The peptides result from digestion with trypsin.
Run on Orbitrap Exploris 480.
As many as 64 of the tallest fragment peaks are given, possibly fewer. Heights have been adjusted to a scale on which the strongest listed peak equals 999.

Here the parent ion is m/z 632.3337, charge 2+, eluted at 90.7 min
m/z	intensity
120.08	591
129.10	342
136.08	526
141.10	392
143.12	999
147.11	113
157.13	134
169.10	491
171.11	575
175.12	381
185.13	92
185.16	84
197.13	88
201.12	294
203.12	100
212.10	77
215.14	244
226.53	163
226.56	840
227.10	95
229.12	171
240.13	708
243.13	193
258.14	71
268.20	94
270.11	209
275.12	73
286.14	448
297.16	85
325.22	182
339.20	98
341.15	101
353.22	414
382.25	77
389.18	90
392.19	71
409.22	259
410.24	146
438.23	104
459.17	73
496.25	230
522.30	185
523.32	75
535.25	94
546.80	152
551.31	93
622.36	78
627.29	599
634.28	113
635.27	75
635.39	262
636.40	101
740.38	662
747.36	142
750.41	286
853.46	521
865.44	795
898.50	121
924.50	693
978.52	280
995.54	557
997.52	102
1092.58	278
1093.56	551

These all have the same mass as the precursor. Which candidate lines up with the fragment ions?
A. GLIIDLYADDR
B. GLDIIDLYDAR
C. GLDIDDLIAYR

C: GLDIDDLIAYR. Count the b and y ions that match: 3 for A, 6 for B and 10 for C.

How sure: confident
Peak assignments: a2 at 143.12; y7 at 865.44; b2 at 171.11; y9 at 1093.56; immonium Y at 136.08; b3 at 286.14; y1 at 175.12; y6 at 750.41; y8 at 978.52; y5 at 635.39; y3 at 409.22; y4 at 522.30; internal DIDD at 459.17; a3 at 258.14; y3-NH3 at 392.19